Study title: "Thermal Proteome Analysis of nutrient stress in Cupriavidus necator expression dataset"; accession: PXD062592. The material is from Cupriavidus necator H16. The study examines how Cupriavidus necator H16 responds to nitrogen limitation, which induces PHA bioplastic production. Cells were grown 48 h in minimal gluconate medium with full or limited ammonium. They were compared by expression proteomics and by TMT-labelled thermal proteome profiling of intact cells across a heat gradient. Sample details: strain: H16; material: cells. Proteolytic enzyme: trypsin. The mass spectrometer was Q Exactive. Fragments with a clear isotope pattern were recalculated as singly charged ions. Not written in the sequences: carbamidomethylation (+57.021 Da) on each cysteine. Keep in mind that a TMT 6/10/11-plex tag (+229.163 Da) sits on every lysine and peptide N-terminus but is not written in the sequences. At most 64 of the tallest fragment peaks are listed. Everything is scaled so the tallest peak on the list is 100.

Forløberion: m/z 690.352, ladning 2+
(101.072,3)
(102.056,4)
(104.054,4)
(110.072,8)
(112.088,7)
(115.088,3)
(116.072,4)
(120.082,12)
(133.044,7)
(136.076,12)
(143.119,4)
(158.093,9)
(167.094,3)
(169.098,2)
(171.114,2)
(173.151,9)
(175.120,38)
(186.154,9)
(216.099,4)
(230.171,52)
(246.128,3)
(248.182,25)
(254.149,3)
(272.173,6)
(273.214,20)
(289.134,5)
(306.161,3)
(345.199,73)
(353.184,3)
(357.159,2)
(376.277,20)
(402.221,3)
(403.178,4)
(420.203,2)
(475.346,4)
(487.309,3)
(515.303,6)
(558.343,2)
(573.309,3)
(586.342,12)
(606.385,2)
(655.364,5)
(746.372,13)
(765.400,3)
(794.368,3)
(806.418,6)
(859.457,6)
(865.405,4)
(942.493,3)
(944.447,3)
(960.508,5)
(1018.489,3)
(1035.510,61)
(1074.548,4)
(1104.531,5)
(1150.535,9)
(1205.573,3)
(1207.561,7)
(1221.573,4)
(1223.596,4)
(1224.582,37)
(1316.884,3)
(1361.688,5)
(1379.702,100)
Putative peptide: N(deam)GLACLTNMR - confident, 99%
Elemental formula: C53[13C]4H99N16[15N]O18S2
Bond coverage: 9 of 9
From protein: Succinate dehydrogenase iron-sulfur subunit (sdhB, Q0K8G0)
Residues: 70-79
Organism: Cupriavidus necator
Ion assignments: {"imm M": 104.054, "imm R-NH3": 112.088, "imm C(cam)": 133.044, "y_1-NH3": 158.093, "y_1": 175.120, "cleaved tag": 230.171, "y_2-NH3": 289.134, "y_2": 306.161, "b_1": 345.199, "b_2": 402.221, "y_3-NH3": 403.178, "y_3": 420.203, "a_3": 487.309, "b_3": 515.303, "a_4": 558.343, "b_4": 586.342, "b_5": 746.372, "y_6": 794.368, "b_6": 859.457, "y_7": 865.405, "b_7-H2O": 942.493, "b_7": 960.508, "y_9-NH3": 1018.489, "y_9": 1035.510, "b_8": 1074.548, "parent": 1379.702}